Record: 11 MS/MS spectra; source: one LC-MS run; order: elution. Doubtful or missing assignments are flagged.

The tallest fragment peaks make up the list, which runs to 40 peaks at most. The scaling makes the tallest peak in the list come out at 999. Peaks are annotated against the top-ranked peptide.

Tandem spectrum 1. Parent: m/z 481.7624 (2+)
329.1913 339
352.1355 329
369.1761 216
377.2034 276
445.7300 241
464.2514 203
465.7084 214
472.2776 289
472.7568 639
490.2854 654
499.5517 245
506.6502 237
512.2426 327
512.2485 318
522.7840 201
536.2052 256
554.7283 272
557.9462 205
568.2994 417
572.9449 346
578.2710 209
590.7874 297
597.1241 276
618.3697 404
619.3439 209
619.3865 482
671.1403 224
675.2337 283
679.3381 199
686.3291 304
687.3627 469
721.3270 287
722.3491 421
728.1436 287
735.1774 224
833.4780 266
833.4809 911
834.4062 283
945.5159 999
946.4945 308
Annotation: 377.2034 y3 | 472.2776 y4-H2O | 472.7568 precursor-H2O^2+ | 490.2854 y4 | 568.2994 b5-H2O | 687.3627 b6 | 833.4780 y7
Interpretation: ESQKLTEK [high]
Matched intensity: 22%

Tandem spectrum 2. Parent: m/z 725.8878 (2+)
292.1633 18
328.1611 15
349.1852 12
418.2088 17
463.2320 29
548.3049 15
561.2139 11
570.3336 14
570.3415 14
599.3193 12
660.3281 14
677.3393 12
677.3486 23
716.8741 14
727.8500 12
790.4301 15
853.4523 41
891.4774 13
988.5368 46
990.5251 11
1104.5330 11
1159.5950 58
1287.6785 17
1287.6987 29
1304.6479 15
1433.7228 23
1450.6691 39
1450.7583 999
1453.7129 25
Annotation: 292.1633 b2 | 349.1852 b3 | 463.2320 b4 | 548.3049 y5 | 660.3281 y6-NH3 | 677.3486 y6 | 716.8741 precursor-H2O^2+ | 790.4301 y7 | 891.4774 y8 | 988.5368 y9 | 1104.5330 b10 | 1159.5950 y11 | 1287.6987 y12 | 1304.6479 b12 | 1450.7583 precursor
Interpretation: YKGNPTIESNISK [high]
Matched intensity: 83%; Protein: DUF4252 domain-containing protein (D1632_18020, A0A3M7L650)

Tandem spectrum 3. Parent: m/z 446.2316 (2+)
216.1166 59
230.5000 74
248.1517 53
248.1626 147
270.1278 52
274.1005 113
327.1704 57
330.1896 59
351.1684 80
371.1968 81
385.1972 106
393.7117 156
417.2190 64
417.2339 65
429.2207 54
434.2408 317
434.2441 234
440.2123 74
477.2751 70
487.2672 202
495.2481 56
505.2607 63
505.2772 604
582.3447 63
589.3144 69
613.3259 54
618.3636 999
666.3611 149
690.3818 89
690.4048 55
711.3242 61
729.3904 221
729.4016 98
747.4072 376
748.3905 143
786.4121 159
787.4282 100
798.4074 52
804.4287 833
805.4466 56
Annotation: 274.1005 b3 | 393.7117 y7-H2O^2+ | 618.3636 y5 | 729.3904 y6-H2O | 747.4072 y6 | 786.4121 y7-H2O | 804.4287 y7
Interpretation: SGEFVQPK [fairly high]
Matched intensity: 45%; Protein: Carboxypeptidase-like regulatory domain-containing protein (D1632_04355, A0A3M7LCR9)

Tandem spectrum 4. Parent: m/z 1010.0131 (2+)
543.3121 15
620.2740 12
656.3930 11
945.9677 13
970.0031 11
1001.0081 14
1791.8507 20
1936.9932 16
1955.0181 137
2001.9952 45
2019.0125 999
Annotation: 543.3121 b5 | 620.2740 y4 | 656.3930 b6 | 945.9677 y16^2+ | 1001.0081 precursor-H2O^2+ | 1791.8507 y15 | 2019.0125 precursor
Interpretation: KVTVDINGKVETDM[Oxidation]YYK [fairly high]
Matched intensity: 84%; Protein: DUF4403 family protein (D1632_02545, A0A3M7LI18)

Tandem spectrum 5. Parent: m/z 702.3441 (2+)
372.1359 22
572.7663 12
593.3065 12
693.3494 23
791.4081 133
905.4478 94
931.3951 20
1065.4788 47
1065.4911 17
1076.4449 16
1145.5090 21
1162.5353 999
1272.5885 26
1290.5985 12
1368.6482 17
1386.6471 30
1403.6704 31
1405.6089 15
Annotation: 372.1359 internal-PC[Carbamidomethyl]N | 572.7663 y10-H2O^2+ | 593.3065 y5 | 791.4081 y7 | 905.4478 y8 | 1065.4788 y9 | 1145.5090 y10-NH3 | 1162.5353 y10 | 1272.5885 y11-H2O | 1290.5985 y11 | 1403.6704 precursor
Interpretation: LQPC[Carbamidomethyl]NPTFVDGR [high]
Matched intensity: 91%

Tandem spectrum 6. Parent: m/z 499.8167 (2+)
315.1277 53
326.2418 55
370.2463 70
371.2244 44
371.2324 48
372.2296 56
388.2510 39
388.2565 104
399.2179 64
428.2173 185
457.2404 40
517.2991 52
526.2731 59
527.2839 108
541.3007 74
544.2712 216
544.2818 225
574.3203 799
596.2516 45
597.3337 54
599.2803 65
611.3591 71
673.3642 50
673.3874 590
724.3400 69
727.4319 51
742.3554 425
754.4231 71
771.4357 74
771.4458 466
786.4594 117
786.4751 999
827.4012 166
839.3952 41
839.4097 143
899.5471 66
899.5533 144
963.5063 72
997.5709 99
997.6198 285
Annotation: 315.1277 internal-GEQ | 326.2418 b3 | 370.2463 y3-H2O | 371.2324 y3-NH3 | 388.2565 y3 | 428.2173 internal-GEQL | 517.2991 y4 | 574.3203 y5 | 673.3874 y6 | 786.4751 y7 | 899.5533 y8
Interpretation: VLLVGEQLK [high]
Matched intensity: 48%; Protein: OmpH family outer membrane protein (D1631_04800, A0A3M7TJK4)

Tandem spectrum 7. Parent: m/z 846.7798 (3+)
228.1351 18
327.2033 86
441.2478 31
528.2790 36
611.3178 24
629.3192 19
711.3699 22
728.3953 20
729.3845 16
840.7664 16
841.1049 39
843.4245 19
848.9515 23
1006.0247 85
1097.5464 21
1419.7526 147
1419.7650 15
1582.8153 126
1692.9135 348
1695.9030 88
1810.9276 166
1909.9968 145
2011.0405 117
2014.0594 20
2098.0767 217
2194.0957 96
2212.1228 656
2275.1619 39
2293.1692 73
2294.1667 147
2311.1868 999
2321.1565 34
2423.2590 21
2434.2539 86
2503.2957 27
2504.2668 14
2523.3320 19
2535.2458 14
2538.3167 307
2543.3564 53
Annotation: 228.1351 b2 | 327.2033 b3 | 441.2478 b4 | 528.2790 b5 | 611.3178 b6-H2O | 711.3699 b7-NH3 | 728.3953 b7 | 840.7664 precursor-H2O^3+ | 841.1049 precursor-NH3^3+ | 843.4245 b8 | 1006.0247 y18^2+ | 1419.7526 y13 | 1582.8153 y14 | 1695.9030 y15 | 1810.9276 y16 | 1909.9968 y17 | 2011.0405 y18 | 2098.0767 y19 | 2194.0957 y20-H2O | 2212.1228 y20 | 2293.1692 y21-H2O | 2294.1667 y21-NH3 | 2311.1868 y21 | 2538.3167 precursor
Interpretation: NIVNSTVDIYPSQVKDVMTISSK [fairly high]
Matched intensity: 83%; Protein: T9SS C-terminal target domain-containing protein (D1632_17680, A0A3M7L6A9)

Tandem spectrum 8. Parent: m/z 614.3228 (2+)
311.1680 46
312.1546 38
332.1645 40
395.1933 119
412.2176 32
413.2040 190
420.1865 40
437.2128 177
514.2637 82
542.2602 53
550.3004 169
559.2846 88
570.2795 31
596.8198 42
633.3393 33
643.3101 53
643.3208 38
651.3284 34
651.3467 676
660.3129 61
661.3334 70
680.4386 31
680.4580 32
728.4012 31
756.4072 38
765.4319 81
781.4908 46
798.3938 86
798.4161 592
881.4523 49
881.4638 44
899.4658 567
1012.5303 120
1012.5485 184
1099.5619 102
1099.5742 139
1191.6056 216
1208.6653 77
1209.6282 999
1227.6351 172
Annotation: 311.1680 b3-H2O | 312.1546 b3-NH3 | 412.2176 b4-H2O | 413.2040 b4-NH3 | 420.1865 y3-NH3 | 437.2128 y3 | 550.3004 y4 | 559.2846 b5-H2O | 633.3393 y5-H2O | 651.3467 y5 | 798.4161 y6 | 881.4523 y7-H2O | 899.4658 y7 | 1012.5485 y8 | 1099.5742 y9 | 1227.6351 precursor
Interpretation: QSLTFTIFDR [high]
Matched intensity: 56%; Protein: Gliding motility-associated C-terminal domain-containing protein (D1632_03320, A0A3M7LHI1)

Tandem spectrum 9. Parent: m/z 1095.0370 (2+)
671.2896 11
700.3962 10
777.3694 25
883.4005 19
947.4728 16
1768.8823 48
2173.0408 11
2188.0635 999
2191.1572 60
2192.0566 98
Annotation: 671.2896 b6 | 777.3694 y7 | 947.4728 y9
Interpretation: GHSQNFLMVLDGISEEDAVK [low]

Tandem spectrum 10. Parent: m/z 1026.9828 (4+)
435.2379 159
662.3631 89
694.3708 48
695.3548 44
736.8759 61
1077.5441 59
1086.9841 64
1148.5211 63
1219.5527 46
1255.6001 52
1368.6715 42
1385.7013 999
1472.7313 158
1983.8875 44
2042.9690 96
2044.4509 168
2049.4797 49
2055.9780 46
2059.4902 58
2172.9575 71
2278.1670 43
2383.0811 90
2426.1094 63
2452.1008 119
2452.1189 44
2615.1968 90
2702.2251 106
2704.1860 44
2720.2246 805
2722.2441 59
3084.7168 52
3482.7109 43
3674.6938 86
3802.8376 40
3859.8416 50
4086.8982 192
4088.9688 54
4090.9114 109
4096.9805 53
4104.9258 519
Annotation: 435.2379 y3 | 662.3631 y5 | 736.8759 y13^2+ | 1077.5441 y9 | 1086.9841 b19^2+ | 1368.6715 y12-NH3 | 1385.7013 y12 | 1472.7313 y13 | 2172.9575 b19 | 2383.0811 b21 | 2452.1189 b22-H2O | 2615.1968 b23-H2O | 2702.2251 b24-H2O | 2720.2246 b24 | 4104.9258 precursor
Interpretation: MYPDDPNFKEVYNNTGVTSPISYSPPNMGNINLPYR [low]

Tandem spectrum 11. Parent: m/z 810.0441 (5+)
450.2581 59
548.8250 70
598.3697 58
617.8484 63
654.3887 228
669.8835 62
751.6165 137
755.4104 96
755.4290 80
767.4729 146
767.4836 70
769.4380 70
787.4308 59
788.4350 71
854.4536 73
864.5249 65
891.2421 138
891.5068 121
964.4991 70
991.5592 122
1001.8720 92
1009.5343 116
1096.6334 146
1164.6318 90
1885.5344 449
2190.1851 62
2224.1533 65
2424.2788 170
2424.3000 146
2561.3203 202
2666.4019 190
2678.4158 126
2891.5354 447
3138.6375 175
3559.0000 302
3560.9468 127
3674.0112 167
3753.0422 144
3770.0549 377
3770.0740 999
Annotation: 548.8250 y10^2+ | 654.3887 y6 | 669.8835 y12^2+ | 755.4104 b13^2+ | 767.4729 y7 | 787.4308 y34^5+ | 854.4536 b22^3+ | 1096.6334 y10 | 1885.5344 y33^2+ | 2190.1851 y19 | 2424.3000 y21 | 2666.4019 y23 | 3559.0000 y31 | 3753.0422 y33-NH3 | 3770.0549 y33
Interpretation: IYPNPVKDLLNIELPHKVNDFTFEITDLLGHSLIK [fairly high]
Matched intensity: 40%

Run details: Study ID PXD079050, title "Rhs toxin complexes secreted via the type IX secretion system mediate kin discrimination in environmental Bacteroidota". The material is from Chryseobacterium nematophagum. Enzymatic digestion was performed using trypsin. The instrument in this experiment was timsTOF HT.